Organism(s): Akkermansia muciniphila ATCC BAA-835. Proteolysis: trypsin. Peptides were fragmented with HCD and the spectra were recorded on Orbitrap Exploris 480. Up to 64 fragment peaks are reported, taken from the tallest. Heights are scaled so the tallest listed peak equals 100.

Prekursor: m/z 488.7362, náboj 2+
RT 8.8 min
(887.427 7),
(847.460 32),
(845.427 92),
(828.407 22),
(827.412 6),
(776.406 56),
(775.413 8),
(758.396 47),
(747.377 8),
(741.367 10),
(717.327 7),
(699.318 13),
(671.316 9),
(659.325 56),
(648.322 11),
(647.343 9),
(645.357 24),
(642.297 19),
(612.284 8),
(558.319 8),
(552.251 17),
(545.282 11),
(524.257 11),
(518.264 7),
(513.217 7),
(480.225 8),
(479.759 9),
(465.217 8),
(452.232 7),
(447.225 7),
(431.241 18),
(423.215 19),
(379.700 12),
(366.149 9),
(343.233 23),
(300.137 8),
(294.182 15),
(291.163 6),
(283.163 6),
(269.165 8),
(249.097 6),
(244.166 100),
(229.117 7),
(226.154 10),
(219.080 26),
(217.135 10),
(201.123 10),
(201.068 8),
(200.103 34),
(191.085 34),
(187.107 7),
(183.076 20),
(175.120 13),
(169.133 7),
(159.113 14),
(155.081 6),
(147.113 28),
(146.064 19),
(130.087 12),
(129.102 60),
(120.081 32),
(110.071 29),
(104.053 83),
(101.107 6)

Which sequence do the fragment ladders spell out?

Charge 2+ and m/z 488.7362 put the neutral mass of the precursor at 975.458 Da.

y series, read from the C-terminus, beginning at water plus a proton (19.018):
y1 147.113: +128.095 = K
y2 294.182: +147.069 = F
y3 431.241: +137.059 = H
y4 545.282: +114.041 = N
y5 659.325: +114.043 = N
y6 758.396: +99.071 = V
y7 845.427: +87.031 = S
Gap between the last y ion and the whole peptide (MH+): 131.04 = M

The match is MSVNNHFK (calculated mass 975.460 Da).

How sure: secure, 99%
Fragment assignments: 845.427 = y7, 104.053 = M immonium, 129.102 = y1-H2O, 659.325 = y5, 758.396 = y6, 191.085 = a2, 120.081 = F immonium, 110.071 = H immonium, 147.113 = y1, 219.080 = b2, 828.407 = y7-NH3, 423.215 = y7 2+, 642.297 = y5-NH3, 431.241 = y3, 294.182 = y2, 159.113 = int SV-CO, 379.700 = y6 2+, 130.087 = y1-NH3, 545.282 = y4, 741.367 = y6-NH3, 366.149 = int NNH, 201.068 = b2-H2O, 480.225 = precursor-NH3 2+, 465.217 = int VNNH, 300.137 = b3-H2O, 187.107 = int SV, 513.217 = int NNHF, 827.412 = y7-H2O, 101.107 = K immonium